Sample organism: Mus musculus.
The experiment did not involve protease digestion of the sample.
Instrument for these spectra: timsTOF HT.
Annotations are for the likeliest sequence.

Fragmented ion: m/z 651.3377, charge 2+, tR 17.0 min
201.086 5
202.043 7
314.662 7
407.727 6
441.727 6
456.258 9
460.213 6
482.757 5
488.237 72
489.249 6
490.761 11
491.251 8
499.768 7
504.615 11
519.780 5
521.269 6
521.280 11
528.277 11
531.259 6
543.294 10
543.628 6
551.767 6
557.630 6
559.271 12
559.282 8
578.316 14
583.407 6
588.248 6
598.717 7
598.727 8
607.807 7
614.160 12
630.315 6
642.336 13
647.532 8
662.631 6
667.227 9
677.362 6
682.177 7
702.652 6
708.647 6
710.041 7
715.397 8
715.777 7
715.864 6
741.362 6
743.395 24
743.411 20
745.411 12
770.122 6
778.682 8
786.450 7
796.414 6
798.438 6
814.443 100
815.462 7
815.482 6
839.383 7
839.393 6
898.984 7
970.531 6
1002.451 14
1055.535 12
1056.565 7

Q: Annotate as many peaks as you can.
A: y5 488.237, y6 559.271, y11++ 543.294, b4 460.213, b5 531.259, b6 630.315, b7 743.411, b8 814.443, b8++ 407.727, b9++ 456.258, b10++ 499.768, b11 1055.535, b11++ 528.277, b10-H2O++ 490.761, b10-NH3++ 491.251, a8 786.450, prec-H2O++ 642.336

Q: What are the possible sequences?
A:
1) ESSRAVIAPSGVE - very high

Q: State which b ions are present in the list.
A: b4, b5, b6, b7, b8, b9, b10 and b11.

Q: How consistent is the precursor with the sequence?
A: Theoretical m/z 651.3384; mass error -1.1 ppm.